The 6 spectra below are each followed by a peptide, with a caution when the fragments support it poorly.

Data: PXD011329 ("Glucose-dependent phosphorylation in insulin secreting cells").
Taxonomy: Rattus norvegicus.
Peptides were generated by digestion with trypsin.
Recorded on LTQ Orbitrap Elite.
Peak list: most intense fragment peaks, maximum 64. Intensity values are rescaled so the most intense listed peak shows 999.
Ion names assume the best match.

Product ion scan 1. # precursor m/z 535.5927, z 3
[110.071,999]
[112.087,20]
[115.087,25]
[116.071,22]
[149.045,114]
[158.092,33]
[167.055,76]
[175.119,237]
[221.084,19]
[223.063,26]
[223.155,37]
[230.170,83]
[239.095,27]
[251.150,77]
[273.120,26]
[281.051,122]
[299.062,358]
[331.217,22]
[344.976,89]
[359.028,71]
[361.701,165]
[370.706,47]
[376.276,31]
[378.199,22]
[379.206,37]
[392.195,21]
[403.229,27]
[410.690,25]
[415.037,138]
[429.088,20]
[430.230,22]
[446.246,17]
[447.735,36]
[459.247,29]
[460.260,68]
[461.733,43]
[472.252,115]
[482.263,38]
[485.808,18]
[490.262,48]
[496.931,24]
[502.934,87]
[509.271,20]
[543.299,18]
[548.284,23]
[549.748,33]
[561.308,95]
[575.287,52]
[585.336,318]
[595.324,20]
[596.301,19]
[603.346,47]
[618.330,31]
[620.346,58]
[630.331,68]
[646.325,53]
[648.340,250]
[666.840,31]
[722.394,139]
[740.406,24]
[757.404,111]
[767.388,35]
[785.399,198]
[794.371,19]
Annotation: 110.071 imm H; 112.087 imm R-NH3; 158.092 y1-NH3; 175.119 y1; 223.155 int(HL-CO); 230.170 intact tag; 251.150 int(HL); 273.120 y2-NH3; 331.217 b1; 361.701 y6-H3PO4^2+; 403.229 y3; 410.690 y6^2+; 430.230 y7-H3PO4^2+; 460.260 b2; 461.733 b6^2+; 472.252 y4-H3PO4; 502.934 precursor-H3PO4^3+; 509.271 b7-H2O^2+; 543.299 b3-H2O; 561.308 b3; 585.336 y5-H3PO4; 620.346 a4; 630.331 b4-H2O; 648.340 b4; 666.840 b10-H3PO4^2+; 722.394 y6-H3PO4; 757.404 a5; 767.388 b5-H2O; 785.399 b5
Shortlist:
1) [TMT6plex]-TETSHHLS[Phospho]LDR [secure, 99%]

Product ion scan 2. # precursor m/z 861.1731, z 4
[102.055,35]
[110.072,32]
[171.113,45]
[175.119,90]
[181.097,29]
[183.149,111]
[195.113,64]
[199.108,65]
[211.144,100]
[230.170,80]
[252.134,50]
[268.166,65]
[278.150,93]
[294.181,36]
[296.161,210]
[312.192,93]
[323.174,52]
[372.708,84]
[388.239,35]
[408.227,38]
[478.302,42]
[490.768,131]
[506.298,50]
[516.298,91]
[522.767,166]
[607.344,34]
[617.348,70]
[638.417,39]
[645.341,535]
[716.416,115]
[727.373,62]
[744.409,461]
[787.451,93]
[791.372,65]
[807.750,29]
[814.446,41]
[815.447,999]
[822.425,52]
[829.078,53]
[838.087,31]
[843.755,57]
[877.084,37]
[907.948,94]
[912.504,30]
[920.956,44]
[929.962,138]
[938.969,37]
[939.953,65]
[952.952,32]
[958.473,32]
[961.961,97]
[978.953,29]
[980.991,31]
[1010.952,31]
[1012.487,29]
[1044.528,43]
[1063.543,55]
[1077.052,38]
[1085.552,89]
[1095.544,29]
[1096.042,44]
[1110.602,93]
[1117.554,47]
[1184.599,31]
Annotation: 102.055 imm E; 110.072 imm H; 171.113 int(VA); 175.119 y1; 181.097 int(PT-H2O); 183.149 int(PL-CO); 195.113 int(PP); 199.108 int(PT); 211.144 int(PL); 230.170 intact tag; 268.166 int(VAP); 278.150 int(PPT-H2O); 294.181 int(TPL-H2O); 296.161 int(PPT); 312.192 int(TPL); 388.239 b2; 490.768 y9-CH4SO^2+; 506.298 int(PPTPL); 516.298 b3; 522.767 y9^2+; 607.344 int(PPTPLT); 617.348 a4; 645.341 b4; 716.416 a5; 727.373 y7-CH4SO; 744.409 b5; 787.451 a6; 791.372 y7; 815.447 b6; 912.504 b7; 961.961 y18-H3PO4^2+; 978.953 y18-CH4SO^2+; 1010.952 y18^2+; 1012.487 y19-H3PO4^2+; 1044.528 y9; 1110.602 b9; 1117.554 y21-H3PO4^2+
Shortlist:
1) [TMT6plex]-GTQEVAPPTPLTPTSHTANTS[Phospho]PRPVSGM[Oxidation]ER [favoured, 70%]
2) [TMT6plex]-GTQEVAPPTPLTPTS[Phospho]HTANTSPRPVSGM[Oxidation]ER [outside chance, 10%]
3) anything else [outside chance, 20%]

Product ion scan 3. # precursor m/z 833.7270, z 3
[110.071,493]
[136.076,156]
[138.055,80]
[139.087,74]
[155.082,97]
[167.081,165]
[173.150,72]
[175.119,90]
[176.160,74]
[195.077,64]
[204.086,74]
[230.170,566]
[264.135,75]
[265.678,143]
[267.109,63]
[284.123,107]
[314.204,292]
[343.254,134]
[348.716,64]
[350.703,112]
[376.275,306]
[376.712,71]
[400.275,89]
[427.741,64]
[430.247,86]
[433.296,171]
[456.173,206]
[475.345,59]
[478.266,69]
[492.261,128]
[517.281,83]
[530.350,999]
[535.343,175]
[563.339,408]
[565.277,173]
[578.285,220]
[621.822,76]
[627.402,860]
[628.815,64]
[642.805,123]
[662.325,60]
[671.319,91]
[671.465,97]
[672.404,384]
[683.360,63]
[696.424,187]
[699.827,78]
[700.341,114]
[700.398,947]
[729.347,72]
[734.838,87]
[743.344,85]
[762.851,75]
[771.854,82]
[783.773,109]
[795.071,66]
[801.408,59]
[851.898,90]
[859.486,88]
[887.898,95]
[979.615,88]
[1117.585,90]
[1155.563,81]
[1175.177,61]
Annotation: 110.071 imm H; 136.076 imm Y; 155.082 int(PG); 230.170 intact tag; 265.678 y3^2+; 284.123 int(PGE); 314.204 y4^2+; 343.254 b1; 348.716 y5-H3PO4^2+; 350.703 b4^2+; 376.275 y1; 400.275 b2; 427.741 b6^2+; 430.247 y6-H3PO4^2+; 433.296 y2; 456.173 int(PGEGD); 492.261 b7^2+; 530.350 y3; 535.343 a3; 563.339 b3; 578.285 b9^2+; 627.402 y4; 642.805 b10^2+; 671.319 b11^2+; 672.404 a4; 696.424 y5-H3PO4; 699.827 b12^2+; 700.398 b4; 743.344 b13^2+; 762.851 b14-H2O^2+; 771.854 b14^2+; 859.486 y6-H3PO4; 887.898 b16-H3PO4^2+; 1117.585 y10-H3PO4; 1155.563 b9
Shortlist:
1) [TMT6plex]-LGYHPGEGDEGGSGYS[Phospho]PPGK[TMT6plex] [secure, 99%]

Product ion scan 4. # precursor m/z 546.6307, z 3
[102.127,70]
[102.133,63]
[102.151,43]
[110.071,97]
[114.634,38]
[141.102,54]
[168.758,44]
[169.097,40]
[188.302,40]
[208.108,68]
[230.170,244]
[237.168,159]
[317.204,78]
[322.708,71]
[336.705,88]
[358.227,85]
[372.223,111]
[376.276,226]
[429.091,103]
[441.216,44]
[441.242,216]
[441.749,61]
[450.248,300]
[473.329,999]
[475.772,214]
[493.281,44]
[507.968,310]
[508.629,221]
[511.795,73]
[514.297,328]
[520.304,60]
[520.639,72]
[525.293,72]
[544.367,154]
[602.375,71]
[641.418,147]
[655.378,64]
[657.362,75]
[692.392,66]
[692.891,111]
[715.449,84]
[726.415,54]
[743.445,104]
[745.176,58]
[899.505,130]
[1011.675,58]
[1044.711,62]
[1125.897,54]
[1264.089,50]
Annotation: 141.102 int(PA-CO); 169.097 int(PA); 230.170 intact tag; 237.168 y2^2+; 336.705 b5^2+; 372.223 b6^2+; 376.276 y1; 450.248 b8-H3PO4^2+; 473.329 y2; 544.367 y3; 641.418 y4; 655.378 b5-NH3; 726.415 b6-NH3
Shortlist:
1) [TMT6plex]-RGASAASS[Phospho]PAPK[TMT6plex] [probable, 85%]
2) [TMT6plex]-RGASAAS[Phospho]SPAPK[TMT6plex] [outside chance, 10%]

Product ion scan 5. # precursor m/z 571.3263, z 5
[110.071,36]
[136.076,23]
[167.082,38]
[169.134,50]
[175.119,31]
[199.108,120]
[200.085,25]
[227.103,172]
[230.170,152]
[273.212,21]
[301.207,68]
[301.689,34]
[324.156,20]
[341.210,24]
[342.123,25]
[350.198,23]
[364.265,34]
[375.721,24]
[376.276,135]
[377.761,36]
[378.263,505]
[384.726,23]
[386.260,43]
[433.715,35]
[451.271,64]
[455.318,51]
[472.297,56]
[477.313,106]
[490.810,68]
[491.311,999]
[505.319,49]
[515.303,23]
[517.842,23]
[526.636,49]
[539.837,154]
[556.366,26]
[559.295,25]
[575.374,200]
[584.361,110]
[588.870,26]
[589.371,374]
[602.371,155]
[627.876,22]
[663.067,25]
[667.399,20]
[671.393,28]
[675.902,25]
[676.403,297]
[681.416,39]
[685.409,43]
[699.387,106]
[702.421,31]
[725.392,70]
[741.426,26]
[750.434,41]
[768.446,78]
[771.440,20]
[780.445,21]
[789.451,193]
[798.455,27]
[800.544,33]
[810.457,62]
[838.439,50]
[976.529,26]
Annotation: 199.108 int(PE-CO); 227.103 int(PE); 230.170 intact tag; 273.212 a1; 301.207 b1; 301.689 y3^2+; 324.156 int(PEP); 376.276 y1; 378.263 b3^2+; 384.726 y5-H3PO4^2+; 433.715 y5^2+; 455.318 int(PK[TMT6plex]); 491.311 b5^2+; 505.319 y2; 539.837 b6^2+; 559.295 y10^3+; 584.361 y3-H2O; 589.371 b7^2+; 602.371 y3; 627.876 y7-H3PO4^2+; 663.067 b12^3+; 671.393 y4-H3PO4; 676.403 y8-H3PO4^2+; 681.416 int(PK[TMT6plex]PE); 702.421 b9^2+; 725.392 y8^2+; 768.446 y5-H3PO4; 789.451 y10-H3PO4^2+; 810.457 int(PEPK[TMT6plex]E); 838.439 y10^2+
Shortlist:
1) [TMT6plex]-APK[TMT6plex]PEPVPEPK[TMT6plex]EPS[Phospho]PEK[TMT6plex] [secure, 99%]

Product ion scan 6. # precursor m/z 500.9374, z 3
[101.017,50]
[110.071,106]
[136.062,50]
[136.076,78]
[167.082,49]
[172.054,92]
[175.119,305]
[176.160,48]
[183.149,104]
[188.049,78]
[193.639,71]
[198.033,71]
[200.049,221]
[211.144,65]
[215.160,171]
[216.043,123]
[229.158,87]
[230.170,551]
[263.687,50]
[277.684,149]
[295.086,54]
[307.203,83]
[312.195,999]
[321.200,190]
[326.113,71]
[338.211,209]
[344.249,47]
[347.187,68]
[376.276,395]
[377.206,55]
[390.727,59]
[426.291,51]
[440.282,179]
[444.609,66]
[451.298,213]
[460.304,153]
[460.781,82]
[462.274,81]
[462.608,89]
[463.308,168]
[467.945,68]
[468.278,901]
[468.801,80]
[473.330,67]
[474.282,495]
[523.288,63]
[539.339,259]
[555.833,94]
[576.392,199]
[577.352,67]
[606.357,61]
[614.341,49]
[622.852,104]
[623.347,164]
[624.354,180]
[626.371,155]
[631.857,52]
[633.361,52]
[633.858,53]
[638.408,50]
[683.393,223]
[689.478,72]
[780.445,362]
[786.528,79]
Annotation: 136.076 imm Y; 193.639 b1^2+; 229.158 b2^2+; 230.170 intact tag; 277.684 b3^2+; 312.195 b4-H3PO4^2+; 376.276 y1; 390.727 y5^2+; 440.282 b2-NH3; 468.278 precursor-H3PO4^3+; 539.339 y2; 626.371 y3; 683.393 y4; 780.445 y5
Shortlist:
1) [TMT6plex]-RAPS[Phospho]PGSYK[TMT6plex] [secure, 99%]